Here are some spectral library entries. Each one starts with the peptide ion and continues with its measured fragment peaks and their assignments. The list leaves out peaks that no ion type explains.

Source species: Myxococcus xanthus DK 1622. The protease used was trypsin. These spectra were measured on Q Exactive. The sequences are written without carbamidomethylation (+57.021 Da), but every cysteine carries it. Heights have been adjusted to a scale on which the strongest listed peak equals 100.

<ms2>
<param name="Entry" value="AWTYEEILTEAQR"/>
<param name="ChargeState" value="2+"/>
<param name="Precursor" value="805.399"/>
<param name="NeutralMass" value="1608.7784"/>
<mz>136.076 159.092 175.119 230.131 237.123 258.124 265.117 341.161 359.172 374.215 503.256 604.305 717.391 830.471 959.517 1088.557 1251.623 1352.666</mz>
<RelativeIntensity>43 35 74 30 28 77 27 20 35 39 24 67 82 45 92 100 69 74</RelativeIntensity>
<ann>"imm(Y)" "imm(W)" "y1" "a2" "internal TY-CO" "b2" "internal TY" "b3-H2O" "b3" "y3" "y4" "y5" "y6" "y7" "y8" "y9" "y10" "y11"</ann>
</ms2>
Reliability: 99%

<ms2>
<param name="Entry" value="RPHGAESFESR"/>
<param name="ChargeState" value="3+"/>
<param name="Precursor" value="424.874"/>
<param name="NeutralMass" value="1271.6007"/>
<mz>102.055 110.072 120.081 158.093 175.119 187.109 195.088 196.114 224.624 254.161 260.143 262.151 324.663 448.241 519.280 538.263 625.295 648.315 736.322 754.333 882.396</mz>
<RelativeIntensity>31 100 44 15 55 26 15 35 63 63 27 57 14 14 19 25 44 14 14 21 16</RelativeIntensity>
<ann>"imm(E)" "imm(H)" "imm(F)" "y1-NH3" "y1" "b3-H2O²⁺" "internal HG" "b3²⁺" "b4²⁺" "b2" "b5²⁺" "y2" "b6²⁺" "b4" "b5" "y4" "y5" "b6" "y6-H2O" "y6" "y8"</ann>
</ms2>
Reliability: 99%

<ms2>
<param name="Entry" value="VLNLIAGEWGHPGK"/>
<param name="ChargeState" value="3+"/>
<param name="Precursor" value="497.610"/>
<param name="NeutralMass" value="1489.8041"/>
<mz>110.072 129.103 147.113 157.134 159.092 185.130 185.165 187.072 199.181 200.139 204.135 213.160 227.175 228.135 301.187 327.203 341.218 381.169 440.287 469.727 495.267 681.349 867.410 938.448 1051.531</mz>
<RelativeIntensity>20 20 9 11 14 8 100 6 16 61 8 38 6 61 45 20 28 8 5 6 11 19 25 40 12</RelativeIntensity>
<ann>"imm(H)" "y1-H2O" "y1" "internal IA-CO" "imm(W)" "internal IA" "a2" "internal GE" "internal LI-CO" "internal LN-CO" "y2" "b2" "internal LI" "internal LN" "y3" "b3" "internal LNL" "internal WGH" "b4" "y9²⁺" "y5" "y6" "y8" "y9" "y10"</ann>
</ms2>
Reliability: 99%